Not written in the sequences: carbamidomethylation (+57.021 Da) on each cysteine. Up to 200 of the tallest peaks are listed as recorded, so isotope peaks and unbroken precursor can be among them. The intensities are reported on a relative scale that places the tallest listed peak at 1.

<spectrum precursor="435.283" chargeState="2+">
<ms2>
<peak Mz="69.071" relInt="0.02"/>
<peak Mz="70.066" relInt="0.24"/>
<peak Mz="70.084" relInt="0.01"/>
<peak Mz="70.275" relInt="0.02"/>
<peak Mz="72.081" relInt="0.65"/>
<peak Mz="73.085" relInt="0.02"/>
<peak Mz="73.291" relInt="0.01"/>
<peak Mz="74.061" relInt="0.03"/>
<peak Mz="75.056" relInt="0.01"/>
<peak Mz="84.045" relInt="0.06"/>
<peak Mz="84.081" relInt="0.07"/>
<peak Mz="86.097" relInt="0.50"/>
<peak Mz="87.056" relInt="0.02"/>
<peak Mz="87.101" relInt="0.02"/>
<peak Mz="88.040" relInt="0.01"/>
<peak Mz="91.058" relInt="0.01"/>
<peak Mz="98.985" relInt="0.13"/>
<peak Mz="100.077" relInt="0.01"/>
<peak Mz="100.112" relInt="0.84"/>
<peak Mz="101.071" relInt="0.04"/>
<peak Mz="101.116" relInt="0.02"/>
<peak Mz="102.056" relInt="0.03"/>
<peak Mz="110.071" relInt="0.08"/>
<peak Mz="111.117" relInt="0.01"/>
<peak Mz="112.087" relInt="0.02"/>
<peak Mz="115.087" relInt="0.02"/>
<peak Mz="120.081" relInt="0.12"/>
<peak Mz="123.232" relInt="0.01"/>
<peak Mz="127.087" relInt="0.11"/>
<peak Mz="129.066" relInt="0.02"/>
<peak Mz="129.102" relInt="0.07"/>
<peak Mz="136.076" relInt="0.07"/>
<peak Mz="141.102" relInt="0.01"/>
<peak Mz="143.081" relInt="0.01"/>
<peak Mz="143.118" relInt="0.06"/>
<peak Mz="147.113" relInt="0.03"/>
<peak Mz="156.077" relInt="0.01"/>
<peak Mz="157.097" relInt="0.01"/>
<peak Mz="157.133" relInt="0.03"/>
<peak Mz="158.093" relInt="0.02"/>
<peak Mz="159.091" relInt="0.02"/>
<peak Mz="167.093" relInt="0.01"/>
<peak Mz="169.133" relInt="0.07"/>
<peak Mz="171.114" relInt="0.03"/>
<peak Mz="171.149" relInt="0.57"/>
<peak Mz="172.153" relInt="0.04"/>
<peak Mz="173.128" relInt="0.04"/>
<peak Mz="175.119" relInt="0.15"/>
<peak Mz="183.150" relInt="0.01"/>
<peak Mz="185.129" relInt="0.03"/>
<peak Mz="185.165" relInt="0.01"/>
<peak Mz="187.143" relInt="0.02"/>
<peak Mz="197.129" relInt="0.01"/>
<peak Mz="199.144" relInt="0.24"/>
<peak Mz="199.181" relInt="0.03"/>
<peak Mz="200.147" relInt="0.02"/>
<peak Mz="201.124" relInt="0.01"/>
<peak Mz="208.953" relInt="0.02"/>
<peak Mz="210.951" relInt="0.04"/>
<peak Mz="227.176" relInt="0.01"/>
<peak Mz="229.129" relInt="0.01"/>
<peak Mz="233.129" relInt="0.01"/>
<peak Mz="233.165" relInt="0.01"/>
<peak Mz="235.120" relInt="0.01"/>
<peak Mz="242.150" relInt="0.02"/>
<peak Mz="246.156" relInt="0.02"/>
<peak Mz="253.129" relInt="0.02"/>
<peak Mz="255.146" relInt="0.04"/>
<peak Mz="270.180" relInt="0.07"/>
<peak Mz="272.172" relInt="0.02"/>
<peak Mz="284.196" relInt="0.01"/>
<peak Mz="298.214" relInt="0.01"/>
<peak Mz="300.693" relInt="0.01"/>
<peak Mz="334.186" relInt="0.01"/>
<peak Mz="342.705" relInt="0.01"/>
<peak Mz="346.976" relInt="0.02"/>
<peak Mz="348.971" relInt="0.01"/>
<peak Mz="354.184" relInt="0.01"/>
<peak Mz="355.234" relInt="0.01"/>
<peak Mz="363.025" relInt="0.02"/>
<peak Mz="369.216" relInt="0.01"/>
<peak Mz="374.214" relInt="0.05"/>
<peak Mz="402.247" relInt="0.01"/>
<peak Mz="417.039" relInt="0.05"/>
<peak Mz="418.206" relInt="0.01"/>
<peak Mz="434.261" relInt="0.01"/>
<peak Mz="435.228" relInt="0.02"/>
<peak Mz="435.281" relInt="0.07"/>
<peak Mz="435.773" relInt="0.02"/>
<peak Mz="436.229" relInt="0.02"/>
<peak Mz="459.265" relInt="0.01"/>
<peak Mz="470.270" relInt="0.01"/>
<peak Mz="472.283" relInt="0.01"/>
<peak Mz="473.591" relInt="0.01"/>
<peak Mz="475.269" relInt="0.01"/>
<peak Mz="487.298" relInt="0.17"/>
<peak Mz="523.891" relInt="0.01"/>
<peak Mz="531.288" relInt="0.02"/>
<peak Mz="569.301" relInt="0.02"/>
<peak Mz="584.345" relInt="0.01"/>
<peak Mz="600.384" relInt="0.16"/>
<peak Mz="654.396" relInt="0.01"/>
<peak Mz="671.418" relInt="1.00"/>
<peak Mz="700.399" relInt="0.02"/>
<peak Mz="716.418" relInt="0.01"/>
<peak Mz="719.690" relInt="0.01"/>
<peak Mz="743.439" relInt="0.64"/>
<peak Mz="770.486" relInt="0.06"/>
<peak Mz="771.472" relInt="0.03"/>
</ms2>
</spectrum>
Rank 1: VVALLQAR (confidence 99%)
Modifications: none; Theoretical neutral mass: 868.5494 Da; Neutral mass: 868.551 Da; Order not fixed by the main ion series: none
Fragment annotation:
immonium V 72.08
immonium V isotope 73.09
immonium Q-NH3 84.05
immonium L/I 86.10
immonium L/I isotope 87.10
immonium Q 101.07
immonium R-NH3 112.09
internal-VA-CO 143.12
internal-AL-CO 157.13
y1-NH3+ 158.09
internal-VA 171.11
a2+ 171.15
a2+ isotope 172.15
y1+ 175.12
internal-AL 185.13
b2+ 199.14
internal-LL-CO 199.18
b2+ isotope 200.15
internal-LL 227.18
y2-NH3+ 229.13
internal-LQ 242.15
y2+ 246.16
b3+ 270.18
internal-VAL 284.20
internal-ALL 298.21
y5++ 300.69
internal-LLQ 355.23
y3+ 374.21
prec++ 435.28
y4-NH3+ 470.27
y4+ 487.30
y5+ 600.38
y6-NH3+ 654.40
y6+ 671.42
y7+ 770.49

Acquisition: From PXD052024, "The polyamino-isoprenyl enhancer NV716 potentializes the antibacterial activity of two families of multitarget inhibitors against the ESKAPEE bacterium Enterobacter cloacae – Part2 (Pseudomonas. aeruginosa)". Derived from Pseudomonas aeruginosa BWHPSA046. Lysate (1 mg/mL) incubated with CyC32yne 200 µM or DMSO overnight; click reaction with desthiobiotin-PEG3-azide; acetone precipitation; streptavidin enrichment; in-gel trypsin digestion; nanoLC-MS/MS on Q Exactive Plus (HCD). The sample: strain: PAO1; material: total cell lysate; extract: streptavidin enrichment of desthiobiotin-clicked proteins. Proteolytic enzyme: trypsin. Instrument | Q Exactive Plus. Peaks come from MaxQuant's processed lists, in which most multiply charged fragments are given as 1+.